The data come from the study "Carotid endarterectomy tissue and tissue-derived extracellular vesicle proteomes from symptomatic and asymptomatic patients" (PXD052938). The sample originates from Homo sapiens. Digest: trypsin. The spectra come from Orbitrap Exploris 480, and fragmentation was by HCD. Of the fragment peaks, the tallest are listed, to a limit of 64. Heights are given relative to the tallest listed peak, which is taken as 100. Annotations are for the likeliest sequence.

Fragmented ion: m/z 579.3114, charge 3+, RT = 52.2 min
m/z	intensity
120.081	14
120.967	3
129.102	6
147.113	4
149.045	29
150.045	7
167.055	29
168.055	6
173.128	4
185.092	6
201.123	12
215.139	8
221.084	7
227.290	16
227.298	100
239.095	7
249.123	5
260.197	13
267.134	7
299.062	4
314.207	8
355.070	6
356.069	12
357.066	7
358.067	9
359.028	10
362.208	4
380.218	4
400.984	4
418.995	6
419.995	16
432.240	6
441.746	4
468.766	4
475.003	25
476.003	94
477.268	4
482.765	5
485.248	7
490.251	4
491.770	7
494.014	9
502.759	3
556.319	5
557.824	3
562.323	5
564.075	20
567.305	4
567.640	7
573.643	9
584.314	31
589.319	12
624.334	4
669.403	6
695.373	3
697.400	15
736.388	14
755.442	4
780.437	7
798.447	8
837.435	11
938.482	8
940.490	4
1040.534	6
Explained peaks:
ion	m/z
y1 +K	147.113
y2 +I	260.197
y4 +DD	490.251
y5 +V	589.319
y6 +F	736.388
y7 +T	837.435
y8 +T	938.482
b4	485.248
b5 +V	584.314
b6 +L	697.400
b7 +T	798.447
y1-H2O	129.102
b7-H2O	780.437
b9-H2O++	491.770
a5	556.319
a6	669.403
VLT internal	314.207
immonium F	120.081
Likeliest peptide: NRDVVLTTTFVDDIK (prob. 0.99)
Elemental formula: C76H126N20O26 | Calculated monoisotopic mass: 1734.9152 Da | Precursor mass error: -1.6 ppm | Backbone bonds with an ion: 10 of 14 | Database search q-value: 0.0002 | Protein match: Complement component C9 (C9, P02748) | Precursor neutral mass: 1734.912 Da